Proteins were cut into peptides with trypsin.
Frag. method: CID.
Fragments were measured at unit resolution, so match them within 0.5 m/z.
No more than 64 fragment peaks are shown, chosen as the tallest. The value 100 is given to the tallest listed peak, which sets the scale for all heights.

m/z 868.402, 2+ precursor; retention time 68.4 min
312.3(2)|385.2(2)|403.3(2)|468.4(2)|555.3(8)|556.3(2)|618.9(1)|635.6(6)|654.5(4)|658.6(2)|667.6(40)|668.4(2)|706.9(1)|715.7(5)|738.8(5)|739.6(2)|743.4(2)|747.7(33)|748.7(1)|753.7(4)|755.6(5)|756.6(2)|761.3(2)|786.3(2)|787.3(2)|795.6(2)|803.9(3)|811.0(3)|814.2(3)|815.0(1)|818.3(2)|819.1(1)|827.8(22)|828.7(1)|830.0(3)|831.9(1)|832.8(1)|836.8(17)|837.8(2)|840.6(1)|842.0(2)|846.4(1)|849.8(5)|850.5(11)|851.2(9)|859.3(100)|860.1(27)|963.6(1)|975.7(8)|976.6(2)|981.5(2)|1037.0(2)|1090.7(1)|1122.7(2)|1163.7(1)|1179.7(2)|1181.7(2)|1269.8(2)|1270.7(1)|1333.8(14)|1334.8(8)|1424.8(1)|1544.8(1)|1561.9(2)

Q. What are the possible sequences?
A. EIC[+57.0215]PGGM[+15.9949]GYTVSGVHR [0.99]

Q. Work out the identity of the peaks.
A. 312.3 (y2); 468.4 (y4); 555.3 (y5); 654.5 (y6); 755.6 (y7); 975.7 (y9); 1333.8 (y13); 667.6 (y13 2+); 747.7 (y14 2+); 803.9 (y15 2+); 761.3 (b7); 981.5 (b9); 1181.7 (b11); 658.6 (y13-H2O 2+); 385.2 (b3-H2O); 859.3 (precursor-H2O 2+); 556.3 (y5 iso1); 756.6 (y7 iso1); 976.6 (y9 iso1); 1334.8 (y13 iso1)

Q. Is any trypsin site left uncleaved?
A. There are none.

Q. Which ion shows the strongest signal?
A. m/z 859.3 corresponds to precursor-H2O 2+, i.e. the whole peptide after loss of water.